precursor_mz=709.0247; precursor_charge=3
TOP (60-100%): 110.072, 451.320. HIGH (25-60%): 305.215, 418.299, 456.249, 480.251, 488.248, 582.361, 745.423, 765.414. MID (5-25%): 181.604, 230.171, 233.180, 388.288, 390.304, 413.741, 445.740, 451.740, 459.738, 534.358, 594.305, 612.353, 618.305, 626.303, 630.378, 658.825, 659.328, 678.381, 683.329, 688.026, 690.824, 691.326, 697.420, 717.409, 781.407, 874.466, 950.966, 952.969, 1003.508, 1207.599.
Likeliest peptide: [TMTpro]-LM[Oxidation]ESHGFEEYMK[TMTpro] [probable]
Modifications: a TMTpro tag on the N-terminus, oxidation on M2 and a TMTpro tag on K12
Intensity explained: 57%
Cleavages seen: 9 of 11
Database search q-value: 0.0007
From protein: Fatty acid-binding protein 5 (Fabp5, Q05816)
Location: 13-24
Organism: Mus musculus
Residues the ladder does not order: M2-S4
Fragment assignments: 451.320 (y1), 110.072 (immonium H), 582.361 (y2), 418.299 (b1), 745.423 (y3), 488.248 (b6²⁺), 305.215 (intact tag), 717.409 (b4-CH4SO), 630.378 (b3-CH4SO), 1003.508 (y5), 874.466 (y4), 1207.599 (y7), 781.407 (b4), 691.326 (b9²⁺ 13C), 459.738 (b5²⁺), 626.303 (b8²⁺), 390.304 (a1), 690.824 (b9²⁺)

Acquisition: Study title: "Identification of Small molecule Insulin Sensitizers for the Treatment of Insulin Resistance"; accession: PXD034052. Derived from Mus musculus. The sample: multiplex: pooled TMTpro-16plex channels of mixed experimental conditions. Protease for the digest: trypsin. MS2 spectra: HCD, acquired on Orbitrap Eclipse.